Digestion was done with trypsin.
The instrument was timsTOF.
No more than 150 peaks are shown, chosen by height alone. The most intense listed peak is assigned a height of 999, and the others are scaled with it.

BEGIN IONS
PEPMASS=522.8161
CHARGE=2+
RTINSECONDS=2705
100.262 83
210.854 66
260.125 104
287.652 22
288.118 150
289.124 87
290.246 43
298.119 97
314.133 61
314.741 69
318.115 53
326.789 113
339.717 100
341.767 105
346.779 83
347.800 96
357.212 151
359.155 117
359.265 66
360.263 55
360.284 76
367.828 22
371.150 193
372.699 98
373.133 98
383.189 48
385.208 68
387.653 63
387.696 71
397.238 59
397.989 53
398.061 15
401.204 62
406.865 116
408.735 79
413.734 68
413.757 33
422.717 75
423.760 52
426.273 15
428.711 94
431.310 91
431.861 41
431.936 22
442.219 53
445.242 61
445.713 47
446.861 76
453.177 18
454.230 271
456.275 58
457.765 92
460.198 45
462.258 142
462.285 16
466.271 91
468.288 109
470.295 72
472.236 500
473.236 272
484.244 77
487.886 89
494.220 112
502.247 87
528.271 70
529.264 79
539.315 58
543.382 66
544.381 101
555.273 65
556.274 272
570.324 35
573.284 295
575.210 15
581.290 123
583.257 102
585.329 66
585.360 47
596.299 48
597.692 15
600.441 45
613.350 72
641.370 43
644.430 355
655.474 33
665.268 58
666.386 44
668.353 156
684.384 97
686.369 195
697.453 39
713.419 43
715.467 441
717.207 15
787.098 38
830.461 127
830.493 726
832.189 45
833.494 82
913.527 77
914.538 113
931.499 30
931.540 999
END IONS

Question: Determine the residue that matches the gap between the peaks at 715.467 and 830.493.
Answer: The observed gap, 115.026, agrees with the residue mass of aspartate (D), 115.027.

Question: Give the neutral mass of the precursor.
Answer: 1043.618 Da, found by subtracting 1.00728 from the m/z and multiplying the difference by 2.

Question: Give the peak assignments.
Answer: int(TDA) (288.118), int(ATLA) (357.212), y3 (359.265), b4-H2O (383.189), b4 (401.204), y9-NH3^2 (457.765), y9^2 (466.271), b5 (502.247), y5 (543.382), y6 (644.430), b7-H2O (668.353), b7 (686.369), y7-H2O (697.453), y7 (715.467), y8 (830.493), y9-H2O (913.527), y9 (931.540)

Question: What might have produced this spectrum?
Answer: ITDATLAIVK [0.99]

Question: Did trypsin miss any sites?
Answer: Count: 0.

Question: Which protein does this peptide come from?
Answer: Acylglycerol kinase, mitochondrial (AGK, A6QR07), residues 175 to 184.

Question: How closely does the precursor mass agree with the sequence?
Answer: Calc. m/z 522.8186, error -4.8 ppm.